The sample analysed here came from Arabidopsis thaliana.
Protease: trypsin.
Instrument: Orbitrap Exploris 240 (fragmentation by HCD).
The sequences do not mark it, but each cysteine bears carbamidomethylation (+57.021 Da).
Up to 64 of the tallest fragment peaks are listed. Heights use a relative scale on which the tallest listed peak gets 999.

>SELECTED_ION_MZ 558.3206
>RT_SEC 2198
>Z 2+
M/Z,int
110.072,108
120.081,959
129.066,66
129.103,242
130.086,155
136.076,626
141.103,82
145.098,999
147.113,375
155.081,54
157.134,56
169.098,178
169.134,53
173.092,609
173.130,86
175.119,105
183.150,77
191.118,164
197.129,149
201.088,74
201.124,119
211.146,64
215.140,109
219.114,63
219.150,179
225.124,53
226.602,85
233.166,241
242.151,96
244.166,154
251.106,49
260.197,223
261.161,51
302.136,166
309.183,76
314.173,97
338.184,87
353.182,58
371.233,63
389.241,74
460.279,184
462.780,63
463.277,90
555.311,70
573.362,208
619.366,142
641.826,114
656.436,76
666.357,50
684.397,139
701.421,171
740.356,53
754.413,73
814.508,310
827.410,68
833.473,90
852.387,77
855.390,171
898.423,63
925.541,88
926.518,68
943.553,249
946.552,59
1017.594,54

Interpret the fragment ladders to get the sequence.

Precursor at m/z 558.3206 and 2+, hence neutral mass 1114.627 Da.

Reading the y ions from the C-terminus, with water plus a proton (19.018) as the start:
y1 147.113: +128.095 = K
y2 260.197: +113.084 = L/I
y3 389.241: +129.044 = E
y4 460.279: +71.038 = A
y5 573.362: +113.083 = L/I
y6 701.421: +128.059 = Q
y7 814.508: +113.087 = L/I
y8 943.553: +129.045 = maybe E
Difference between MH+ and the last y ion: 172.08 = a gap that fits A + T (order open)

The b series is read from the N-terminus and starts from a proton (1.007):
b2 173.092: +172.085 = a gap that fits A + T (order open)
b3 302.136: +129.044 = maybe E

So far the sequence reads (172.085 Da)(129.044 Da)LQLAELK, with masses in place of the unread parts. Each L may be isoleucine.

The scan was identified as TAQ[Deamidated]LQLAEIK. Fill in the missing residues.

TA weighs 172.085, for the gap of 172.085.
Q[Deamidated] weighs 129.043, for the gap of 129.044.
Calculated mass 1114.623 Da; observed 1114.627 Da.

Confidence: 99%
Identified fragments:
129.103	y1-H2O
130.086	y1-NH3
145.098	a2
147.113	y1
155.081	b2-H2O
173.092	b2
201.088	int(AQ[Deamidated])
242.151	int(LQ)
260.197	y2
302.136	b3
314.173	int(AQ[Deamidated]L)
371.233	y3-H2O
389.241	y3
460.279	y4
463.277	y8-H2O^2+
573.362	y5
684.397	y6-NH3
701.421	y6
814.508	y7
925.541	y8-H2O
926.518	y8-NH3
943.553	y8